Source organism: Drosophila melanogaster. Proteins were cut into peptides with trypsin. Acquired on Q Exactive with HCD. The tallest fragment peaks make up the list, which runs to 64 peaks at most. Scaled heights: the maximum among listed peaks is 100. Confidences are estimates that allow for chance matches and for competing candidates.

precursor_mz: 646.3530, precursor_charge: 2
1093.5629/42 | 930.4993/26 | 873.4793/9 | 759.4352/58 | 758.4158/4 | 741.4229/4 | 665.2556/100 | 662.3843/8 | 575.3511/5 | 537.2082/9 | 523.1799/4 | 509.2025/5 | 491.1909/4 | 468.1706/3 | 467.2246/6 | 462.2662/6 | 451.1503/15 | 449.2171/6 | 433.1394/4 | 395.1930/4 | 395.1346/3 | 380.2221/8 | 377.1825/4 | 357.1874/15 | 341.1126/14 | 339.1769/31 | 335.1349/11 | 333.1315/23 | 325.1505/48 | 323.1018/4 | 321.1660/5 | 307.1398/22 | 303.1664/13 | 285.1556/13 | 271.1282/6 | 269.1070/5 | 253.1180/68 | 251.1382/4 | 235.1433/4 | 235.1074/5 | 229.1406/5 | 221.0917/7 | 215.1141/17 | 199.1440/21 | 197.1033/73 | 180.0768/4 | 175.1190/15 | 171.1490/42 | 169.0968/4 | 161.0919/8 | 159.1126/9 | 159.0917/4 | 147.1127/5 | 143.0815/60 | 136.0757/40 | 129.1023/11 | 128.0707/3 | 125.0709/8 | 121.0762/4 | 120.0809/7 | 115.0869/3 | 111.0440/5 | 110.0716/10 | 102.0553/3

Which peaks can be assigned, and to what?
imm(Y)	136.0757
a2	171.1490
y1	175.1190
b2	199.1440
int. YGN	335.1349
y7++	380.2221
y4	462.2662
y5	575.3511
y6	662.3843
y7-H2O	741.4229
y7	759.4352
y8	873.4793
y9	930.4993
y10	1093.5629

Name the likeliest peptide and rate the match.
VVYGNPSLSSIR (0.99)

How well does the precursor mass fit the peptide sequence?
The expected m/z is 646.3539, making the error -1.4 ppm.

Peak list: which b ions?
b2.

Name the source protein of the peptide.
RE33833p (RpL7-like, Q8SYU2), residues 148 to 159.

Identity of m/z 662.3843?
The ion y6 gives the peak at m/z 662.3843; it corresponds to the last 6 residues (SLSSIR), charge 1+.